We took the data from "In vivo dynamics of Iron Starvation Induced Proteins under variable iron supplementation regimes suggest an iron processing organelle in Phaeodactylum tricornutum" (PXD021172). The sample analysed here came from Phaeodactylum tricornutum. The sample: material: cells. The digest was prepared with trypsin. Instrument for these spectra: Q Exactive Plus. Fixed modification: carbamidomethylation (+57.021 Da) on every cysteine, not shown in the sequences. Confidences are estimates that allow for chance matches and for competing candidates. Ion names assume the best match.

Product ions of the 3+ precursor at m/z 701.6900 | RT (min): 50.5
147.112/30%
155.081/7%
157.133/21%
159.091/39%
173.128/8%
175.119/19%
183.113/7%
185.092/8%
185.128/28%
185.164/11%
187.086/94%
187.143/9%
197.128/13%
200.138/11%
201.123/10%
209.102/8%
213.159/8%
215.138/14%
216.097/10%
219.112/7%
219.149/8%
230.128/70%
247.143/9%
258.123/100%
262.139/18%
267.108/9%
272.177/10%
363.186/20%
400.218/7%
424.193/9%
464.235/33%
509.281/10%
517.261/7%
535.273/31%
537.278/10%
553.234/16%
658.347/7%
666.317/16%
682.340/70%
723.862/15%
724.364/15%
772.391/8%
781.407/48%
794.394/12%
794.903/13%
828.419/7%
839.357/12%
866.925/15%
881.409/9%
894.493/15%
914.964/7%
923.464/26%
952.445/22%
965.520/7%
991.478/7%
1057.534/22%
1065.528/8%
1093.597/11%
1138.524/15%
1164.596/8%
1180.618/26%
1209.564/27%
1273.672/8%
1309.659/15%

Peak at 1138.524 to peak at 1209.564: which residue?
Observed difference: 71.040. Matching residue: alanine (A). Residue mass: 71.037.

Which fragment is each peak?
147.112 y(1) | 262.139 y(2) | 363.186 y(3) | 464.235 y(4) | 535.273 y(5) | 682.340 y(6) | 781.407 y(7) | 894.493 y(8) | 965.520 y(9) | 1180.618 y(12) | 1309.659 y(13) | 723.862 y(14)++ | 866.925 y(17)++ | 923.464 y(18)++ | 258.123 b(2) | 794.394 b(7) | 1138.524 b(11) | 1209.564 b(12) | 517.261 y(5)-H2O | 914.964 y(18)-NH3++ | 230.128 a(2) | 157.133 internal AI-CO | 185.128 internal AI | 185.164 internal IV-CO | 187.143 internal IT-CO | 197.128 internal IT-H2O | 209.102 internal AH | 213.159 internal IV | 215.138 internal IT | 216.097 internal TN | 219.112 internal FA | 219.149 internal VF-CO | 247.143 internal VF | 267.108 internal HE | 400.218 internal ITNA | 424.193 internal TNAH | 159.091 immonium W | 724.364 y(14)++ isotope

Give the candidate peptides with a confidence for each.
#1 AWITNAHESGAAIVFATTDK, 0.99

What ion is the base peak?
mz=258.123; ion=b(2); description=the first 2 residues (AW), charge 1+

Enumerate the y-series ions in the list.
y1, y2, y3, y4, y5, y6, y7, y8, y9, y12, y13, y14, y17 and y18.

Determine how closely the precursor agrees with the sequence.
Since the calculated m/z is 701.6884, the error works out to +2.3 ppm.